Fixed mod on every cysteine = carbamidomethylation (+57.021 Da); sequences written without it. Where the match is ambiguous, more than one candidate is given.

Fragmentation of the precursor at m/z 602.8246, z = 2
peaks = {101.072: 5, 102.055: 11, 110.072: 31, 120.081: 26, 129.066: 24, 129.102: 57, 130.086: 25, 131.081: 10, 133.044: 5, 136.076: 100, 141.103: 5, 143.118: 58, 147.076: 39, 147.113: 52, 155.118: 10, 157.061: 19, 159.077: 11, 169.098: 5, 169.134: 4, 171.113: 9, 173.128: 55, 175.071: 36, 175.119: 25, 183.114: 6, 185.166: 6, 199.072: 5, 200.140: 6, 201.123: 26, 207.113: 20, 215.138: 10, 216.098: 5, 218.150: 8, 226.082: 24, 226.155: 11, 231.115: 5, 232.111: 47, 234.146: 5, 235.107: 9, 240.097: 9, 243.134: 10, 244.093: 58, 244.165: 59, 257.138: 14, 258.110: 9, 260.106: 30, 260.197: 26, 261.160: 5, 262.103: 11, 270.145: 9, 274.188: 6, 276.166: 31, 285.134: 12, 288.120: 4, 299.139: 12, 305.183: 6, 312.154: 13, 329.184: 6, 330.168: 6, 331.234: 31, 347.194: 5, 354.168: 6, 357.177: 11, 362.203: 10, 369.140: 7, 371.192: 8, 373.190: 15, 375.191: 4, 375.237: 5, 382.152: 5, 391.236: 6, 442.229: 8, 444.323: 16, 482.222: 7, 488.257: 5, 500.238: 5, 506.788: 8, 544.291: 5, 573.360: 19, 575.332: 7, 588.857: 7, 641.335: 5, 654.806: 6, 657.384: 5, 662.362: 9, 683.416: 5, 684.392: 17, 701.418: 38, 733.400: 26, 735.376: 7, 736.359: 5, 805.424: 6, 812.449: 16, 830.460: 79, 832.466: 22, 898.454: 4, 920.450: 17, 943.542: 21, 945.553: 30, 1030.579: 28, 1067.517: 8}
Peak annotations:
101.072 Imm-Q
102.055 Imm-E
129.102 y1-H2O
130.086 y1-NH3
147.076 a2
147.113 y1
157.061 b2-H2O
175.071 b2
244.093 b3-H2O
260.197 y2
262.103 b3
312.154 internal SLE-H2O
330.168 internal SLE
331.234 y3
347.194 a4
357.177 b4-H2O
371.192 internal LEQ
375.191 b4
442.229 internal QELA
444.323 y4
500.238 internal LEQE
506.788 y9-H2O²⁺
573.360 y5
683.416 y6-H2O
684.392 y6-NH3
701.418 y6
812.449 y7-H2O
830.460 y7
943.542 y8
1030.579 y9
Assignment: SSSLEQELALK
Assignment confidence: 99%
Mass error: -0.0 ppm | Cleavages seen: 9 of 10 | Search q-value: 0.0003 | Protein match: Midasin (Mdn1, A2ANY6) | Taxon: Mus musculus | Precursor neutral mass: 1203.635 Da

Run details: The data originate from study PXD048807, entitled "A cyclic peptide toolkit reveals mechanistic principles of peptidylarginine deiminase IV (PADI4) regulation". Taxon: Mus musculus. Conditions of this sample: strain: E14 mouse embryonic stem cells; material: cell lysate; genotype: stable expression of human PADI4; extract: cyclic peptide pull-down. Protein cleavage by trypsin. Spectra were recorded on Q Exactive using HCD fragmentation.